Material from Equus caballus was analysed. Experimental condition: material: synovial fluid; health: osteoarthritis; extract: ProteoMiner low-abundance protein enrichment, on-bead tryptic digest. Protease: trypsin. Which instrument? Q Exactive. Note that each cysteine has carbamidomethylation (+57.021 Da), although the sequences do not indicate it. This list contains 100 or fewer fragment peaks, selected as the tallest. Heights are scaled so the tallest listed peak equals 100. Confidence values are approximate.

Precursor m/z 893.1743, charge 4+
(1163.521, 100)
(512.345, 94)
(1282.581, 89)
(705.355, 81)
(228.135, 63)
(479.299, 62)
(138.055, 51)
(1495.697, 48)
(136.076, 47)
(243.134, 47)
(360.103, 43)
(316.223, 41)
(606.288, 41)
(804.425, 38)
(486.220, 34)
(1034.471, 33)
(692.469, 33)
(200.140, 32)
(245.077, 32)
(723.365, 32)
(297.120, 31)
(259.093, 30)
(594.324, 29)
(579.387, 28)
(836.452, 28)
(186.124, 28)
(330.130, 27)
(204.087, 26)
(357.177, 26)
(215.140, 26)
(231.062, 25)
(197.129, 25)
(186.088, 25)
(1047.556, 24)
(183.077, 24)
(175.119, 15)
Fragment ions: [(479.299, "y4"), (594.324, "y5 +D"), (723.365, "y6 +E"), (836.452, "y7 +I"), (1282.581, "y11"), (1495.697, "y13 +NV"), (200.140, "b2 +KA"), (606.288, "b5 +DYQ"), (705.355, "b6 +V"), (804.425, "b7 +V"), (1034.471, "b9 +DD"), (1163.521, "b10 +E"), (186.088, "int AN"), (215.140, "int EI-CO"), (228.135, "int QV"), (231.062, "int DD"), (243.134, "int EI"), (245.077, "int DE"), (259.093, "int EE"), (330.130, "int VDD"), (357.177, "int NLE"), (360.103, "int DDE"), (486.220, "int NLEE"), (136.076, "Imm-Y")]
Possible sequences: {"KADYQVVDDEIEANLEEINVSEDDIEDGFKK": 0.90}
Error: +2.8 ppm; Taxon: Equus caballus; Precursor neutral mass: 3568.668 Da; Order not shown by the fragments: K1-A2, D3-Q5, I11-I18, N19-V20, S21-D24, G28-K31